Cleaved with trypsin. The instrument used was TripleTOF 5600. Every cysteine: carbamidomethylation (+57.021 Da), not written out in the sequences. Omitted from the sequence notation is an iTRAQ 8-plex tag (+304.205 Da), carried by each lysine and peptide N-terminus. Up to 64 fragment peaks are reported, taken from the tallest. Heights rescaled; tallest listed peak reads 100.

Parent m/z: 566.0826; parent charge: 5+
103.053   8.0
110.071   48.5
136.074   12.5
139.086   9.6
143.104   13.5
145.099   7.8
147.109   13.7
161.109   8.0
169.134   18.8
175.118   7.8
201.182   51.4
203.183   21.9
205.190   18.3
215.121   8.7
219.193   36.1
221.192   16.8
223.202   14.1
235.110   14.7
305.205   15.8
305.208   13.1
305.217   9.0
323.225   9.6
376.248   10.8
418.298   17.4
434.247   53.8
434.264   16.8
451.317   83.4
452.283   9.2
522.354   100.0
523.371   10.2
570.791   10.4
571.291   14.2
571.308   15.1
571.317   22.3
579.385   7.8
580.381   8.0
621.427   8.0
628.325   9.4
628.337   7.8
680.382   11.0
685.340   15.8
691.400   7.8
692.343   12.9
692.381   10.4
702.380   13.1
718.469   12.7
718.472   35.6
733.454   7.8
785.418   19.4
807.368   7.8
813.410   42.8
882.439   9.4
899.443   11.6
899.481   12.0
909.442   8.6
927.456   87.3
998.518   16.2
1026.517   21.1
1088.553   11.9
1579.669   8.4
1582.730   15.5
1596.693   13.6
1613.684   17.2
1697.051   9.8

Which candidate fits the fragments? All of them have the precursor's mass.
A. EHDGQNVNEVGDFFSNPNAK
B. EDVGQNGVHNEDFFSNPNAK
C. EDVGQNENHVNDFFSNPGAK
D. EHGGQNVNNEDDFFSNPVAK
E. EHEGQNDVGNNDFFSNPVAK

Candidate D, EHGGQNVNNEDDFFSNPVAK. How many b and y ions match? 5 for A, 4 for B, 4 for C, 14 for D and 8 for E.

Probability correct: 0.99
Fragment ions: y1 (451.317) | y2 (522.354) | y3 (621.427) | y4 (718.472) | b1 (434.247) | b2 (571.317) | b3 (628.337) | b5 (813.410) | b6 (927.456) | b7 (1026.517) | b8++ (570.791) | b10++ (692.343) | b12 (1613.684) | b12++ (807.368) | b6-H2O (909.442) | b12-NH3 (1596.693) | a5 (785.418) | immonium H (110.071) | b8++ isotope (571.291)